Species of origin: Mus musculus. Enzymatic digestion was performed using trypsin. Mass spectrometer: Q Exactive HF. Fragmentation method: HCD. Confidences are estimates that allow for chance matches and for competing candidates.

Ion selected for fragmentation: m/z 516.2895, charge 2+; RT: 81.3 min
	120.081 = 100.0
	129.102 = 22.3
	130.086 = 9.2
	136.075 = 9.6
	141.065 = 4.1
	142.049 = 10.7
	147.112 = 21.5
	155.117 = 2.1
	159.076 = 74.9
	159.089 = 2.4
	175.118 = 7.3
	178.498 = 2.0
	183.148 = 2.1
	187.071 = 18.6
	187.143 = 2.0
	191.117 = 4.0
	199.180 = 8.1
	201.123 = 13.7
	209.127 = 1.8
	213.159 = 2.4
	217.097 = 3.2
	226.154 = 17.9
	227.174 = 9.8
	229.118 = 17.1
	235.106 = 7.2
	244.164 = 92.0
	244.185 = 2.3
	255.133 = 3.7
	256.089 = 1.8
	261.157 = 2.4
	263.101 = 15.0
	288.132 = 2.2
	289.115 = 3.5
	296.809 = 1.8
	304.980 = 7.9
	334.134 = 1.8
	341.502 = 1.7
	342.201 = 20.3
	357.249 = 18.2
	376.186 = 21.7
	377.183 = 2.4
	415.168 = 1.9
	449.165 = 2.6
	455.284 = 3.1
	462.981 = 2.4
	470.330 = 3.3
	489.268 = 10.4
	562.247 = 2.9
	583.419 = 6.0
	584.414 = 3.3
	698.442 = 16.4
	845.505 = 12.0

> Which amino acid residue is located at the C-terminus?
Lysine (K)

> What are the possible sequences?
N[Deamidated]AFDLLLPK - 99%

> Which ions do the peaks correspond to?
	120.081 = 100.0 Imm-F
	129.102 = 22.3 y_1-H2O
	130.086 = 9.2 y_1-NH3
	136.075 = 9.6 ?
	141.065 = 4.1 ?
	142.049 = 10.7 ?
	147.112 = 21.5 y_1
	155.117 = 2.1 ?
	159.076 = 74.9 a_2
	159.089 = 2.4 ?
	175.118 = 7.3 ?
	178.498 = 2.0 ?
	183.148 = 2.1 ?
	187.071 = 18.6 b_2
	187.143 = 2.0 ?
	191.117 = 4.0 ?
	199.180 = 8.1 internal-LL-CO
	201.123 = 13.7 internal-DL-CO
	209.127 = 1.8 ?
	213.159 = 2.4 ?
	217.097 = 3.2 ?
	226.154 = 17.9 y_2-H2O
	227.174 = 9.8 internal-LL
	229.118 = 17.1 internal-DL
	235.106 = 7.2 internal-FD-CO
	244.164 = 92.0 y_2
	244.185 = 2.3 ?
	255.133 = 3.7 ?
	256.089 = 1.8 ?
	261.157 = 2.4 ?
	263.101 = 15.0 internal-FD
	288.132 = 2.2 ?
	289.115 = 3.5 ?
	296.809 = 1.8 ?
	304.980 = 7.9 ?
	334.134 = 1.8 b_3
	341.502 = 1.7 ?
	342.201 = 20.3 internal-DLL
	357.249 = 18.2 y_3
	376.186 = 21.7 internal-FDL
	377.183 = 2.4 ?
	415.168 = 1.9 ?
	449.165 = 2.6 b_4
	455.284 = 3.1 internal-DLLL
	462.981 = 2.4 ?
	470.330 = 3.3 y_4
	489.268 = 10.4 internal-FDLL
	562.247 = 2.9 b_5
	583.419 = 6.0 y_5
	584.414 = 3.3 ?
	698.442 = 16.4 y_6
	845.505 = 12.0 y_7

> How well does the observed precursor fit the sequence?
Calculated m/z: 516.2922; error: -5.3 ppm.

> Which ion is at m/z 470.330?
The m/z 470.330 peak is y_4, meaning the last 4 residues (LLPK), charge 1+.